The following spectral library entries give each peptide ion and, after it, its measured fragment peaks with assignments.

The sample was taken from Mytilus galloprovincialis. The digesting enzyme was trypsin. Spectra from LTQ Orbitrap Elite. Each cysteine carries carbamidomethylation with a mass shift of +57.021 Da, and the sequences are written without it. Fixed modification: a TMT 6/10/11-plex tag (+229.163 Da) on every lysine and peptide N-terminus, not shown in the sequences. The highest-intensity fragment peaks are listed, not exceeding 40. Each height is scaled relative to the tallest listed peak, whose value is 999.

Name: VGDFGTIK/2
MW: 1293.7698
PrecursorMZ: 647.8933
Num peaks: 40
110.071 41
120.081 49 imm. F
136.076 35
173.150 36
175.156 33
186.153 54
188.160 69
229.166 43
230.170 861 tag ion
248.180 58
253.242 441
253.254 438
255.248 999
255.261 786
257.268 425
259.274 842
301.243 168 a1
329.238 101 b1
351.311 64
376.275 222 y1
386.260 36 b2
489.360 72 y2
501.287 247 b3
590.405 29 y3
620.359 28
705.371 48 b5
762.396 34
778.425 54 a6
794.499 113 y5
806.422 97 b6
891.503 39 y6-H2O
919.503 49 b7
966.547 65 y7
1065.596 40
1136.637 42
1137.645 118
1139.655 125
1140.643 58
1255.953 30
1294.772 39 precursor
Assignment confidence: high

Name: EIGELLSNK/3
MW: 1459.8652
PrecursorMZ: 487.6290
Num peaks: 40
102.055 35 imm. E
157.125 12
173.129 14 internal LS-CO
186.153 14
187.071 19 internal GE
201.124 13 internal LS
230.170 282 tag ion
251.247 132
253.254 170
255.249 146
255.261 128
257.255 161
259.261 128
259.274 117
301.207 13
313.244 12
330.270 30
331.218 66 a1
359.213 211 b1
375.312 15
376.276 175 y1
402.255 13
444.302 52 a2
472.297 152 b2
473.293 28 y2-NH3
490.319 209 y2
501.322 11 a3
529.318 296 b3
559.340 22 y3-H2O
560.323 24 y3-NH3
577.351 490 y3
587.336 24
630.366 412 a4
657.362 15
658.361 999 b4
672.424 22 y4-H2O
690.434 59 y4
725.439 20
743.451 110 a5
771.445 201 b5
Assignment confidence: high